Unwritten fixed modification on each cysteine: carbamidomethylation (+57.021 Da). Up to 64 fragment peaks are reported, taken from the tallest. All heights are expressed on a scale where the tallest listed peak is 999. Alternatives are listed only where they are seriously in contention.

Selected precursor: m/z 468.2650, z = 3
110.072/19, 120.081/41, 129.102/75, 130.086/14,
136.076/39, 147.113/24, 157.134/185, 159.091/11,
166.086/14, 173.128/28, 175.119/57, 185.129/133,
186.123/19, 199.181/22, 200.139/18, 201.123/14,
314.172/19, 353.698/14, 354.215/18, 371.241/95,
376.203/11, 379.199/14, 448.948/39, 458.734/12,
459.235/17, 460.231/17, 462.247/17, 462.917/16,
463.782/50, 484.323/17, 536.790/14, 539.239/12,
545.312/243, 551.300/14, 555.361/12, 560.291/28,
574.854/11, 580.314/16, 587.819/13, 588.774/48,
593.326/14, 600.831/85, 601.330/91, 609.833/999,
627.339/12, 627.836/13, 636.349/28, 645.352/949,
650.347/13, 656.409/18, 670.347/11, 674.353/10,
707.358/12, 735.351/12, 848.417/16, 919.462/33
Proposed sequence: LAEYNRTAIPVR
Probability correct: 99%
PTMs: none | Intensity explained: 82% | Backbone bonds with an ion: 9 of 11 | Order not shown by the fragments: N5-R6, P10-V11
Assigned peaks: {"136.08": "Y immonium", "157.13": "a2", "175.12": "y1", "185.13": "b2", "186.12": "y3²⁺", "314.17": "b3", "354.22": "y3-NH3", "371.24": "y3", "460.23": "b8²⁺", "463.78": "y8²⁺", "484.32": "y4", "545.31": "y9²⁺", "555.36": "y5", "600.83": "y10-H2O²⁺", "601.33": "y10-H2O²⁺+i", "609.83": "y10²⁺", "636.35": "y11-H2O²⁺", "645.35": "y11²⁺", "656.41": "y6", "848.42": "b7", "919.46": "b8"}

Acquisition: Frag. method: HCD. Material: synthetic peptides.